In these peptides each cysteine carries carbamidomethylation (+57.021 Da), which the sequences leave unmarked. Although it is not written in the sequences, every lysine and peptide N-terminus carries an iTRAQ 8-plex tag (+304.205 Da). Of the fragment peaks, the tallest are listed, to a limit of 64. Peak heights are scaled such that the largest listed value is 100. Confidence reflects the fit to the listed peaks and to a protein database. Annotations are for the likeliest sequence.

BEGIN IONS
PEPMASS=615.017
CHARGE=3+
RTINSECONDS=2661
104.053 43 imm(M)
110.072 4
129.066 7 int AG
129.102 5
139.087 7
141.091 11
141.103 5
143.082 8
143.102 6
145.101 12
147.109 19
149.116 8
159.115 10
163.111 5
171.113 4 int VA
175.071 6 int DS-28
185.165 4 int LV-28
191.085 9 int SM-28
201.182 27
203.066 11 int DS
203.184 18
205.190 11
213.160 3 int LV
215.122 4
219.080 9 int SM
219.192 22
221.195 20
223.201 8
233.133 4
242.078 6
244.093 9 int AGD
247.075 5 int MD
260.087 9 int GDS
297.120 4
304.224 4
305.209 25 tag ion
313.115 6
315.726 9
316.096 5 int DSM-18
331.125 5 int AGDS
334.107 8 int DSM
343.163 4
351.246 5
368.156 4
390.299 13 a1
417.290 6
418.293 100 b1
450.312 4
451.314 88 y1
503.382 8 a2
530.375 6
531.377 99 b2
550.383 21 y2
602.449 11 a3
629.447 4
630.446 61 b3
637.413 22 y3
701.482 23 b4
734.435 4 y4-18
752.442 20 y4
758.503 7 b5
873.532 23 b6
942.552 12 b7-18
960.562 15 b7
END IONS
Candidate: ILVAGDSMDSVK
ID confidence: 99%
PTMs: only the fixed ones
Intensity explained: 71%
Cleavages seen: 11 of 11
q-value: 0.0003

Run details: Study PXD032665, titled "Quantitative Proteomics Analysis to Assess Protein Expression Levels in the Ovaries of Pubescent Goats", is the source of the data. The sample was sourced from Capra hircus. Recorded for this sample: strain: Anhui white goat; material: ovary; itraq mix: prepubertal and pubertal ovaries. Digestion enzyme: trypsin. Spectrometer: Q Exactive HF.